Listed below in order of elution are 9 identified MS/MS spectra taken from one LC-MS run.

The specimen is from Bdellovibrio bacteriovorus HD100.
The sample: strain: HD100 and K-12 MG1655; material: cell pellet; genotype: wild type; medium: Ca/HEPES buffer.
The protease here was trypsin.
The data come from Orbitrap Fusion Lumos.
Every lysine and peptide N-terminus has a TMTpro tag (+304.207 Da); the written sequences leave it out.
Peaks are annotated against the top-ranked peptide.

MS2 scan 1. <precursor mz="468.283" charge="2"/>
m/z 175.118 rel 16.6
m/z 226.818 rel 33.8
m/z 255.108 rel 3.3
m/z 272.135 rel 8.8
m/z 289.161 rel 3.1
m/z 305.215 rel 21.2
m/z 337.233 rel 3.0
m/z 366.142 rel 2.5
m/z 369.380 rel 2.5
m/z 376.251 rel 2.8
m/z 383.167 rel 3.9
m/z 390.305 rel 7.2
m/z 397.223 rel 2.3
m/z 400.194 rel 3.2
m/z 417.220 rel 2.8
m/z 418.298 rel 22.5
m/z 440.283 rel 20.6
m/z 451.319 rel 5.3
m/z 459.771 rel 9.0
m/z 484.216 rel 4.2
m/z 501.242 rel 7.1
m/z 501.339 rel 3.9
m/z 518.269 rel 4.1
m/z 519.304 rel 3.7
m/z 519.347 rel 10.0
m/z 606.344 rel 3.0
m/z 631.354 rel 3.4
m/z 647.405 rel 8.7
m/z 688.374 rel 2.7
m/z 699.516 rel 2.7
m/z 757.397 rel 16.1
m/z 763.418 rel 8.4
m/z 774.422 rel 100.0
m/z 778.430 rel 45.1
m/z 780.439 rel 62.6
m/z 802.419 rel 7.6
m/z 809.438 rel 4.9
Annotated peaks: y1 175.118, y3-NH3 272.135, y3 289.161, cleaved tag 305.215, a1 390.305, y5-NH3 400.194, y5 417.220, b1 418.298, parent-NH3++ 459.771, y6-NH3 501.242, b2-H2O 501.339, y6 518.269, b2 519.347, b4 647.405
Candidate peptides: {"ITGAGGR": "probable"}
Modified residues: only the fixed ones; Chemical formula: C33[13C]7H71N11[15N]2O12; Calculated mass: 934.5521 Da; Residues the ladder does not order: G3-A4

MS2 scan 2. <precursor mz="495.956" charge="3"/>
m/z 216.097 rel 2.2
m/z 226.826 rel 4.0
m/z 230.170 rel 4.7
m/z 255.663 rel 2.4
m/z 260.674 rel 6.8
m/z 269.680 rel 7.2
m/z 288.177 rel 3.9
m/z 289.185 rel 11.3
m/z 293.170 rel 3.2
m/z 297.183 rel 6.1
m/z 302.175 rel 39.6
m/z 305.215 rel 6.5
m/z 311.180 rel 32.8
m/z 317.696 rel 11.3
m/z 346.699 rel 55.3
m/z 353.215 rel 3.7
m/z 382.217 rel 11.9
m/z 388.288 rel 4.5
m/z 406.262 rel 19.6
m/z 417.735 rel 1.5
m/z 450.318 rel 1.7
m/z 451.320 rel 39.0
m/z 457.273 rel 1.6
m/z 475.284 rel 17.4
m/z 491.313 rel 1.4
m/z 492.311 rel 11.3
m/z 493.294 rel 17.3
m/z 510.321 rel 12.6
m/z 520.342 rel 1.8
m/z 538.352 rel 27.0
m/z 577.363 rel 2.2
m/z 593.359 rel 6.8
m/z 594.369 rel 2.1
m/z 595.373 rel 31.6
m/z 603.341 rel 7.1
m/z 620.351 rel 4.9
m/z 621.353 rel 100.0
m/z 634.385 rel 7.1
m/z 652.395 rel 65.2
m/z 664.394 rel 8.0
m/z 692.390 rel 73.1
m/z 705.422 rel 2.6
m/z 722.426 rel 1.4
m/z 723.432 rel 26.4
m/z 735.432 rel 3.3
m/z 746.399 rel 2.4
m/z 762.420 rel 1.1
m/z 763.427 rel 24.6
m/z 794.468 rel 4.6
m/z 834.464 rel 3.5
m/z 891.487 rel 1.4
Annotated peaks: int SQ 216.097, y2-H2O++ 260.674, y2++ 269.680, y3-H2O++ 289.185, cleaved tag 305.215, y4-H2O++ 317.696, y5-H2O++ 353.215, b1 406.262, y1 451.320, b2-H2O 475.284, b2 493.294, y2-H2O 520.342, y2 538.352, y3-H2O 577.363, a3 593.359, y3 595.373, b3-H2O 603.341, b3 621.353, y4-H2O 634.385, y4 652.395, a4 664.394, b4 692.390, y5-H2O 705.422, y5 723.432, a5 735.432, b5-NH3 746.399, b5 763.427, y6 794.468, b6 834.464, b7 891.487
Candidate peptides: {"TSQAAAGGSK": "confident"}
Modified residues: only the fixed ones; Chemical formula: C50[13C]14H110N14[15N]4O21; Calculated mass: 1484.8444 Da; Residues the ladder does not order: none

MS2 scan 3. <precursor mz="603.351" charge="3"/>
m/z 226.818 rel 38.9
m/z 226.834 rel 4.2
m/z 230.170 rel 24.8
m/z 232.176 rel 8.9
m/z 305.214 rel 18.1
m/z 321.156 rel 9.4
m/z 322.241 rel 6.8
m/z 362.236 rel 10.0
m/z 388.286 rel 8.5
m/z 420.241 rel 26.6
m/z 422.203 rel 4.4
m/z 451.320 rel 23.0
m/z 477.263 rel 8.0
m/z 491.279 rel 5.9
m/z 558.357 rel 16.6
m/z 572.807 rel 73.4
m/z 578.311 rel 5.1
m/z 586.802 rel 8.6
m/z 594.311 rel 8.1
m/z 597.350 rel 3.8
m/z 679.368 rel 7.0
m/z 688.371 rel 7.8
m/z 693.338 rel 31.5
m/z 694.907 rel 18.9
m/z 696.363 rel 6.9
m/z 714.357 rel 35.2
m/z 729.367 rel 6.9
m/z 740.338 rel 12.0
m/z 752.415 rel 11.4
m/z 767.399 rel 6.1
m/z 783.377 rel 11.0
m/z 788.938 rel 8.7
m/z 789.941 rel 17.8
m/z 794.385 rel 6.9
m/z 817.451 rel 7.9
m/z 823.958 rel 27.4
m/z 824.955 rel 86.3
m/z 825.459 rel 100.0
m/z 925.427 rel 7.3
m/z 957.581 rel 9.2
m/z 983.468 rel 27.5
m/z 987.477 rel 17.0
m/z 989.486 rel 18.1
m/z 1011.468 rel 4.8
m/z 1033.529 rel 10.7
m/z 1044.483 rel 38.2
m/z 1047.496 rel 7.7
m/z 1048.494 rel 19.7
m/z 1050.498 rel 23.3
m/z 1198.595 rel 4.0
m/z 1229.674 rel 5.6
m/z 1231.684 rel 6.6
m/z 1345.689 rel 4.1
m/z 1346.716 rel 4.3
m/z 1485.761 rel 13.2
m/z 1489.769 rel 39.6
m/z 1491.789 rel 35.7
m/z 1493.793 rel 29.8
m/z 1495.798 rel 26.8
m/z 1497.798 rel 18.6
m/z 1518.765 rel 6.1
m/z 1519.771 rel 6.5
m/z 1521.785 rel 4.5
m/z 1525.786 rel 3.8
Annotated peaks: cleaved tag 305.214, b1 420.241, y1 451.320, b2 491.279, y4++ 558.357, b3 578.311, parent-H2O+++ 597.350, b7++ 679.368, b4 693.338, y7++ 694.907, b5 794.385, b6 925.427
Candidate peptides: {"DASDTMKK": "probable"}
Modified residues: only the fixed ones; Chemical formula: C59[13C]21H137N13[15N]6O24S; Calculated mass: 1807.0331 Da; Residues the ladder does not order: none

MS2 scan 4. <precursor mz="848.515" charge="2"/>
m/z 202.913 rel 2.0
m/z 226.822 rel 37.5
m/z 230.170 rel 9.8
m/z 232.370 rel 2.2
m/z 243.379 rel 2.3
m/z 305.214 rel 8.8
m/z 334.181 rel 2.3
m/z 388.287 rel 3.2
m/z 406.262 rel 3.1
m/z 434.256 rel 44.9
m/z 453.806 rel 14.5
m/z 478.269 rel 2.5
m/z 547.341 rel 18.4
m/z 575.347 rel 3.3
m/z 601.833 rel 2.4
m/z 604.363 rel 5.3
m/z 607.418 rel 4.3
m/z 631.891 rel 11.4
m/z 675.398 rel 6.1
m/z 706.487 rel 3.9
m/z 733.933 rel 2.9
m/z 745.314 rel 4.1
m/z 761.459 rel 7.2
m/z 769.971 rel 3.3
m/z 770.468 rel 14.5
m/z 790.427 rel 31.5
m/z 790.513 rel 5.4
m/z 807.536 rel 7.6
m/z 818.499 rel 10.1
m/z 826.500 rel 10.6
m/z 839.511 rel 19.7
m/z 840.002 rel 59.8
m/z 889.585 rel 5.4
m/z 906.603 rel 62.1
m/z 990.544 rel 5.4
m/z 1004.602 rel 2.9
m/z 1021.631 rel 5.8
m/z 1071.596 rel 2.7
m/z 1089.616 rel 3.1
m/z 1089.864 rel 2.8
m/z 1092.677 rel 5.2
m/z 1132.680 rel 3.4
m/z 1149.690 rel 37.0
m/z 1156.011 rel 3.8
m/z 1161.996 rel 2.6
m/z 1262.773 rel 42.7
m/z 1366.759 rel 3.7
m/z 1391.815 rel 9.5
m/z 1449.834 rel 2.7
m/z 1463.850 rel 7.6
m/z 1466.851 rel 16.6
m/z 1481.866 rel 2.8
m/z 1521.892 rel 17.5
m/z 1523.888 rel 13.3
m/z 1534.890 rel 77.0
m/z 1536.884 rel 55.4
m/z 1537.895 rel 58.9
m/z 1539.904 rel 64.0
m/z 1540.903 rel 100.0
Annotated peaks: cleaved tag 305.214, a1 406.262, b1 434.256, y5++ 453.806, b2 547.341, y8++ 575.347, b3 604.363, y2 607.418, y9++ 631.891, b4 675.398, y3 706.487, b9++ 761.459, b5 790.427, y4-NH3 790.513, y4 807.536, parent-H2O++ 839.511, parent-NH3++ 840.002, y5-NH3 889.585, y5 906.603, b7 990.544, y6-NH3 1004.602, y6 1021.631, b8-H2O 1071.596, b8 1089.616, y7 1092.677, y8 1149.690, y9 1262.773
Candidate peptides: {"EIGADVTVKR": "confident"}
Modified residues: only the fixed ones; Chemical formula: C62[13C]14H132N16[15N]4O22; Calculated mass: 1695.0176 Da; Residues the ladder does not order: none

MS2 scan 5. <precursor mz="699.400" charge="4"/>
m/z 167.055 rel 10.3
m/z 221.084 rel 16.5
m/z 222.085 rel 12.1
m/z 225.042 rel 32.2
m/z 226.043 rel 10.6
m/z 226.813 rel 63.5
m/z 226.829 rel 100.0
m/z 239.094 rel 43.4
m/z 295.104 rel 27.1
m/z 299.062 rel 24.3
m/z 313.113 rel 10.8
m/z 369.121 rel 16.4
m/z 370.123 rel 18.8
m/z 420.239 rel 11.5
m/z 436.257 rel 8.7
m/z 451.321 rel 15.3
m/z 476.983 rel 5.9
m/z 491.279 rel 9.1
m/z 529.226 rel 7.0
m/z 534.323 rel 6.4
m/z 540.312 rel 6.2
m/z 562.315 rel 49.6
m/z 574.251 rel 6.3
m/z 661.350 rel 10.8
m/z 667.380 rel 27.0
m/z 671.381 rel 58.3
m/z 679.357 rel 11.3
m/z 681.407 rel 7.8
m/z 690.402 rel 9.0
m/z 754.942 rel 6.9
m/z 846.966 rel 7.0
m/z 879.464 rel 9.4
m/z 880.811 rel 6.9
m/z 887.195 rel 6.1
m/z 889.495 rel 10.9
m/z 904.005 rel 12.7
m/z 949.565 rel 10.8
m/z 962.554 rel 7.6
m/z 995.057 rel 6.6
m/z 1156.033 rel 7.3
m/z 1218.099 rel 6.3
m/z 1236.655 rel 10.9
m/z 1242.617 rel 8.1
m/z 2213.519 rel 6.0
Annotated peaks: y1 451.321, b2 491.279, b4-H2O 661.350, b4 679.357, y3 681.407, y6++ 690.402, y7++ 754.942, b6 889.495, y10++ 904.005
Candidate peptides: {"ADTSPLVLGQEHKETEK": "probable"}
Modified residues: only the fixed ones; Chemical formula: C104[13C]21H207N25[15N]6O39; Calculated mass: 2793.5694 Da; Residues the ladder does not order: A1-D2, T3-S4, P5-L6, L8-Q10, H12-E14, T15-E16

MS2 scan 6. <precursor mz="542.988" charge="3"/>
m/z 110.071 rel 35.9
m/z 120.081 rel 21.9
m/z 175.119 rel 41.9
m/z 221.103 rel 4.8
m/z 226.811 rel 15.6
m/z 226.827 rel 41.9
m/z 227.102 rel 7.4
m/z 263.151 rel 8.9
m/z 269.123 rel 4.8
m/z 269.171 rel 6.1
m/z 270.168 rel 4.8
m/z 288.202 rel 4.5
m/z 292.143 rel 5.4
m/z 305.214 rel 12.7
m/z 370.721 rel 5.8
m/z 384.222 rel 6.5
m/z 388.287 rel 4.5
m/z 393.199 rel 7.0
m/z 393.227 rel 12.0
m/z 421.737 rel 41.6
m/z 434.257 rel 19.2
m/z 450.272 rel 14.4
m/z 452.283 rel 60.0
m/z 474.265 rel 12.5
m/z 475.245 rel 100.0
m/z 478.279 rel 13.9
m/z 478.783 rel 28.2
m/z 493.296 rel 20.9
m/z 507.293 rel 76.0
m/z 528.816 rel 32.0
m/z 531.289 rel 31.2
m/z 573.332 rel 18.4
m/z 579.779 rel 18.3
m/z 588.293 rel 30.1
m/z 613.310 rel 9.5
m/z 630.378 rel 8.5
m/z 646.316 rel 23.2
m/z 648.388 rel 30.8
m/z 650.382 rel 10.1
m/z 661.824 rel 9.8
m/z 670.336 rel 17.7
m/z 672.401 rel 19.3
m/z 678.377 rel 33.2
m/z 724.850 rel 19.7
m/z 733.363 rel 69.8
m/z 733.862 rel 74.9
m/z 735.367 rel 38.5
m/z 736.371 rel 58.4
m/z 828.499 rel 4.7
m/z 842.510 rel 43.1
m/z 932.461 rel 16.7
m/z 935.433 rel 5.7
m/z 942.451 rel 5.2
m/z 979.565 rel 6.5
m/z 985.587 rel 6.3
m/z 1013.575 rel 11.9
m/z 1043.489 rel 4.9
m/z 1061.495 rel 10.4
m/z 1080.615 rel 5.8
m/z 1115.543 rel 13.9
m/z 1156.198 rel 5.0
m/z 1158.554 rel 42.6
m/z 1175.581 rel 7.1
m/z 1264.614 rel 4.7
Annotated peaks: imm. H 110.071, y1 175.119, cleaved tag 305.214, b4-H2O++ 384.222, b4++ 393.227, b5++ 421.737, b1 434.257, y4 474.265, b6++ 478.279, y5 573.332, b3-H2O 630.378, b3 648.388, y6 672.401, y8 842.510, y9 979.565, y10 1080.615
Candidate peptides: {"EITHGLVVGIER": "confident"}
Modified residues: only the fixed ones; Chemical formula: C66[13C]7H124N18[15N]2O21; Calculated mass: 1625.9425 Da; Residues the ladder does not order: G9-E11
Likely also present: FPEFRDENIR/3 at m/z 542.96, with y2 288.202, y4 531.289, y5 646.316, b3 678.377, y9 1175.581

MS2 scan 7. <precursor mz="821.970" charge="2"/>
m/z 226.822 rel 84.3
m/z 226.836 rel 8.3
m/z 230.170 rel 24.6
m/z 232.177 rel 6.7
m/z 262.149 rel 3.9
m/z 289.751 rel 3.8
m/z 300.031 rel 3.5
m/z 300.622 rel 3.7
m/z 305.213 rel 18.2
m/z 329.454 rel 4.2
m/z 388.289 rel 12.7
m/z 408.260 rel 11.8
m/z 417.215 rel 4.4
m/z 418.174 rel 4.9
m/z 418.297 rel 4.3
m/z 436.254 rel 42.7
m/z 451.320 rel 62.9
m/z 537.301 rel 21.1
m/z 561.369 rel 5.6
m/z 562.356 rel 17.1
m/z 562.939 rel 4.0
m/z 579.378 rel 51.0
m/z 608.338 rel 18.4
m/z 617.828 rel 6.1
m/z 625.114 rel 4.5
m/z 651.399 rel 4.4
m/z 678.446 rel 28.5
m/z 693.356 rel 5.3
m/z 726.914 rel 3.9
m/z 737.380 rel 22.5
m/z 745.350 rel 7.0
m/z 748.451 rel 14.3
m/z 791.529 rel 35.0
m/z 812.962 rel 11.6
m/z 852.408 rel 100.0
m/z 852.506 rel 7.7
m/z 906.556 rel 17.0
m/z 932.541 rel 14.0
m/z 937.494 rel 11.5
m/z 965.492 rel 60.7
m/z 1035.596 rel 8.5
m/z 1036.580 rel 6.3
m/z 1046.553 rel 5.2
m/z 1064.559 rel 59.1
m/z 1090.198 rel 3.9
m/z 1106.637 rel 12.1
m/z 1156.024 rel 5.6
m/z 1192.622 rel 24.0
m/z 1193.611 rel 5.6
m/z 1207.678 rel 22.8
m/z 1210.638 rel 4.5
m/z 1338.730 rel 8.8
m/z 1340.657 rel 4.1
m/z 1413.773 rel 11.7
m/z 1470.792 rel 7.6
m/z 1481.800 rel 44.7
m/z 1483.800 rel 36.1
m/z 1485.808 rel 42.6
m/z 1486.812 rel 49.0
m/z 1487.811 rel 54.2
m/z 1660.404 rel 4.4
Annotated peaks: cleaved tag 305.213, a1 408.260, b1 436.254, y1 451.320, b2 537.301, y2-H2O 561.369, y2-NH3 562.356, y2 579.378, b3 608.338, y3 678.446, b4 737.380, y4 791.529, parent-H2O++ 812.962, b5 852.408, y5 906.556, a6 937.494, b6 965.492, y6 1035.596, b7-H2O 1046.553, b7 1064.559, y7 1106.637, b8 1192.622, y8 1207.678
Candidate peptides: {"MTAEDLVQK": "confident"}
Modified residues: only the fixed ones; Chemical formula: C59[13C]14H125N13[15N]4O22S; Calculated mass: 1641.9257 Da; Residues the ladder does not order: none

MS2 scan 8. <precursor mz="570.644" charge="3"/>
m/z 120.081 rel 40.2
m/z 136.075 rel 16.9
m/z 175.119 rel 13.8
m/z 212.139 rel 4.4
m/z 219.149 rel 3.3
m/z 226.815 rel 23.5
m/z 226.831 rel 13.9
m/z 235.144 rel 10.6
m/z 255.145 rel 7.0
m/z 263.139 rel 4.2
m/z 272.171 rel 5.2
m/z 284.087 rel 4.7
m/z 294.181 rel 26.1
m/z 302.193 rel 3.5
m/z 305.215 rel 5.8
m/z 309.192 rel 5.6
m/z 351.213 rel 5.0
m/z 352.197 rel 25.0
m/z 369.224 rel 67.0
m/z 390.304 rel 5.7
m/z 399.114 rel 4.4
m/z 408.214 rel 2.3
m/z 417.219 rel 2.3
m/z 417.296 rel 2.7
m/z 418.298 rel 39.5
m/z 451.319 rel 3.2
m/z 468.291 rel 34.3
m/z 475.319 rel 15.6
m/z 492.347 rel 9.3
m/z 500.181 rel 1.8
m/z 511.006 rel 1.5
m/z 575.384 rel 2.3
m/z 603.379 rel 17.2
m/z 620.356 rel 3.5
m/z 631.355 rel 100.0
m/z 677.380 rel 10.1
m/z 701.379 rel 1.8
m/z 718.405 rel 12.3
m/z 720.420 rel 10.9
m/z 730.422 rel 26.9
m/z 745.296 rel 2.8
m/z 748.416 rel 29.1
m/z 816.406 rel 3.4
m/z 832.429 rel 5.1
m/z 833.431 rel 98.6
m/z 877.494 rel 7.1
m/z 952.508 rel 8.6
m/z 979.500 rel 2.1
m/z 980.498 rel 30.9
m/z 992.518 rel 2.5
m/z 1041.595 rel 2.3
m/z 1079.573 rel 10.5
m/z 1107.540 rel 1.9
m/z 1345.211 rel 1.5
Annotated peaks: imm. F 120.081, imm. Y 136.075, y1 175.119, int VY-CO 235.144, y2-NH3 255.145, int VY 263.139, y2 272.171, int VPP 294.181, cleaved tag 305.215, y3-H2O 351.213, y3-NH3 352.197, y3 369.224, a1 390.304, b1 418.298, y4 468.291, b2 475.319, a3 575.384, b3 603.379, y5 631.355, b4-NH3 701.379, b4 718.405, y6 730.422, b5-NH3 816.406, b5 833.431, y7 877.494, a6 952.508, b6 980.498, y8 992.518, b7 1079.573, y9 1107.540
Candidate peptides: {"LGQDDFVYVPPR": "confident"}
Modified residues: only the fixed ones; Chemical formula: C73[13C]7H121N17[15N]2O22; Calculated mass: 1708.9109 Da; Residues the ladder does not order: none

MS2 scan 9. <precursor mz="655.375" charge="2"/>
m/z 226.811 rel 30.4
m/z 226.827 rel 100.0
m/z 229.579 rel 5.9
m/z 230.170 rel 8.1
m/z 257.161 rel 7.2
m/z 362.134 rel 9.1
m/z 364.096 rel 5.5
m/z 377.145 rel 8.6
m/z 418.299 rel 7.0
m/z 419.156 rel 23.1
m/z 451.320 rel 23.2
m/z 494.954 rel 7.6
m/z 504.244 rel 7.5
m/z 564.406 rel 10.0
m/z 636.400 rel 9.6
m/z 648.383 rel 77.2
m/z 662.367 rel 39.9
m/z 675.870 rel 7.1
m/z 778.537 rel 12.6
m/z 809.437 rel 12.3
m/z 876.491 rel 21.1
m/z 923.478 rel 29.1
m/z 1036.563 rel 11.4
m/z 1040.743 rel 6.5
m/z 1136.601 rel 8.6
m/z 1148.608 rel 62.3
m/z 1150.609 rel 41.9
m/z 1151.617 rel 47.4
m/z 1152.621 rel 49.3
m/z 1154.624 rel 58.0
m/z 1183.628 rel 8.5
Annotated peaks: y2-NH3 257.161, int DFN 377.145, y5 648.383, b3 662.367, b4 809.437, y7 876.491, b5 923.478, b6 1036.563
Candidate peptides: {"EIDFNLVR": "confident"}
Modified residues: only the fixed ones; Chemical formula: C53[13C]7H97N13[15N]2O17; Calculated mass: 1308.7362 Da; Residues the ladder does not order: I2-D3, V7-R8